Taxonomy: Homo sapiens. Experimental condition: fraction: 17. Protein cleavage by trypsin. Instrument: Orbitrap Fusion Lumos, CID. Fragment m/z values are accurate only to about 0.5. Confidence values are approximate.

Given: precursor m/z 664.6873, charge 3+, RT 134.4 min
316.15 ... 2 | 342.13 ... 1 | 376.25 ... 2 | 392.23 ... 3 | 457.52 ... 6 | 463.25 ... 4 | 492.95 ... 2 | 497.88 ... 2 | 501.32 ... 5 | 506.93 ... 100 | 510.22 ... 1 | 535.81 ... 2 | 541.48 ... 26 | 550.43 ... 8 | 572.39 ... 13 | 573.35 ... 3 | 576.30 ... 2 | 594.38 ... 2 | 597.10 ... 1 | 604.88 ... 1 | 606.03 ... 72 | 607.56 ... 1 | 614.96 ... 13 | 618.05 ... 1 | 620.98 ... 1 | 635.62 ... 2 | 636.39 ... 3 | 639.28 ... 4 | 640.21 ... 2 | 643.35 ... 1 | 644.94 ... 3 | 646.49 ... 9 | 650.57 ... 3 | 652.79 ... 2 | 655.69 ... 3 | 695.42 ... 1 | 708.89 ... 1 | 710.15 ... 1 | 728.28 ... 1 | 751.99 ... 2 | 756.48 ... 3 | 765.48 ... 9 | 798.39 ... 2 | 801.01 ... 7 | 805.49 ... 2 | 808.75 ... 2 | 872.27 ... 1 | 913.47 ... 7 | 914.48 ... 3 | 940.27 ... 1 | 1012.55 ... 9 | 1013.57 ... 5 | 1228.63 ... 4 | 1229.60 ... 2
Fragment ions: y3 at 392.23; y4 at 463.25; y5 at 576.30; b9^2 at 594.38; b10^2 at 644.94; b12^2 at 765.48; b13^2 at 801.01; b12-H2O^2 at 756.48
Best match: [+229.1629]-VLELMGSEVTQIAC[+57.0215]GR - 0.90
Elemental formula: C81[13C]4H147N22[15N]O27S2; Calculated monoisotopic mass: 1991.0383 Da